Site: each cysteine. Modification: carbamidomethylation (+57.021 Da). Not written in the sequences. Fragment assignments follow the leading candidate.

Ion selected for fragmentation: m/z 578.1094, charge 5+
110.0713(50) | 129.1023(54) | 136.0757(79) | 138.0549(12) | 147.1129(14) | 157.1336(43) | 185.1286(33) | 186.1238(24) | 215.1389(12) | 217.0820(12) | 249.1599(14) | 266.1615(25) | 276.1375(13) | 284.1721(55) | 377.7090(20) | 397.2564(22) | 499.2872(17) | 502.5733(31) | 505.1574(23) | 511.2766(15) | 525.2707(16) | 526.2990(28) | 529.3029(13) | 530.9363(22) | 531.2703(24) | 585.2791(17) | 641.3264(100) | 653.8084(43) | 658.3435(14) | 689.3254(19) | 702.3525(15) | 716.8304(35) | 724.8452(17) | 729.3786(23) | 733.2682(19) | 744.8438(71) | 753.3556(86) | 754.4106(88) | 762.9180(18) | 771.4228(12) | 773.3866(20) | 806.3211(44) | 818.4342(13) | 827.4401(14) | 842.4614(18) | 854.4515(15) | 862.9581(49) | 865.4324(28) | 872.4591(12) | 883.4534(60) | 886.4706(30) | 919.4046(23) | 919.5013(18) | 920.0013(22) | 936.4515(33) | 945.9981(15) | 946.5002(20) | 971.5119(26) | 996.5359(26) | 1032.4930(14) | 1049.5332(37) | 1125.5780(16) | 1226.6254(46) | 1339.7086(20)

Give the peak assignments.
110.07 = immonium H; 129.10 = y1-H2O; 136.08 = immonium Y; 147.11 = y1; 157.13 = a2; 185.13 = b2; 186.12 = int. GK; 215.14 = int. IT; 217.08 = int. SE; 266.16 = y2-H2O; 276.14 = int. M(ox)K; 284.17 = y2; 377.71 = y6^2; 397.26 = y3; 525.27 = b9^2; 526.30 = y4; 641.33 = y5; 754.41 = y6; 762.92 = y13^2; 818.43 = y14-H2O^2; 827.44 = y14^2; 854.45 = y15-NH3^2; 862.96 = y15^2; 883.45 = y7; 886.47 = b8; 919.50 = y16^2; 920.00 = y16^2 iso1; 946.00 = b17^2; 946.50 = b17^2 iso1; 996.54 = y8; 1049.53 = b9; 1125.58 = y9; 1226.63 = y10; 1339.71 = y11

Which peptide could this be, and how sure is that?
IAM(ox)KPLSEYLAEGKITELELDEIHK 99%

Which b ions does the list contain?
b2, b8, b9 and b17.

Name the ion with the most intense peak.
The ion y5 accounts for m/z 641.3264: the last 5 residues (DEIHK), charge 1+.

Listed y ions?
y1, y2, y3, y4, y5, y6, y7, y8, y9, y10, y11, y13, y14, y15 and y16.

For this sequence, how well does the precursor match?
The error is +0.3 ppm relative to the theoretical m/z of 578.1092.